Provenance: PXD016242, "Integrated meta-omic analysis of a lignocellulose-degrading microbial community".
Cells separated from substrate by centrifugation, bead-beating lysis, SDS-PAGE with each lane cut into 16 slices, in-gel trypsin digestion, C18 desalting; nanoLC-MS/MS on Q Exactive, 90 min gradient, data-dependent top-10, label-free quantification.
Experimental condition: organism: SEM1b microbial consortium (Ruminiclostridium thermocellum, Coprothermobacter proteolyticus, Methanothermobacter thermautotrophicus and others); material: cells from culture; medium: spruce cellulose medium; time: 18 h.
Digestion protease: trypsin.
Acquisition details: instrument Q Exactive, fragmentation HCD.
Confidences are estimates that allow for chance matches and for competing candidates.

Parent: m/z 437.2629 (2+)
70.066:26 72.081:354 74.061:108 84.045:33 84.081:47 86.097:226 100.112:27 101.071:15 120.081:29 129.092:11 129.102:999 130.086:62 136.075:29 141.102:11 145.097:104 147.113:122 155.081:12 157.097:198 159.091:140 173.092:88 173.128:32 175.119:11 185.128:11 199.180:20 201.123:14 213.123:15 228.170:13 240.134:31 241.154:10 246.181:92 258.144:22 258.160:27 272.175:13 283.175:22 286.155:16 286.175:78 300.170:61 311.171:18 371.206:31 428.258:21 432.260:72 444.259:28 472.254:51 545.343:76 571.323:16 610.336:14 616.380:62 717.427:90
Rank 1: GVTALWVK
Chance of being right: 0.99
Close rivals: none close
Modifications: none
Elemental formula: C42H68N10O10
Monoisotopic mass: 872.5120 Da
Error: -0.8 ppm
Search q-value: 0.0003
Precursor neutral mass: 872.511 Da
Order taken from the database: G1-V2
Ion assignments: 129.102 is a2 | 72.081 is imm(V) | 86.097 is imm(L/I) | 157.097 is b2 | 159.091 is imm(W) | 147.113 is y1 | 74.061 is imm(T) | 145.097 is int. TA-CO | 246.181 is y2 | 717.427 is y6 | 173.092 is int. TA | 286.175 is int. TAL | 545.343 is y4 | 432.260 is y3 | 616.380 is y5 | 130.086 is y1-NH3 | 300.170 is int. LW | 472.254 is int. TALW | 84.081 is imm(K-NH3) | 173.128 is int. VT-CO | 240.134 is b3-H2O | 371.206 is int. ALW | 258.160 is int. WV-CO | 258.144 is b3 | 428.258 is precursor-H2O++ | 311.171 is b4-H2O | 286.155 is int. WV | 201.123 is int. VT | 610.336 is b6-H2O | 228.170 is y2-H2O | 272.175 is int. LW-CO | 155.081 is int. TA-H2O | 185.128 is int. AL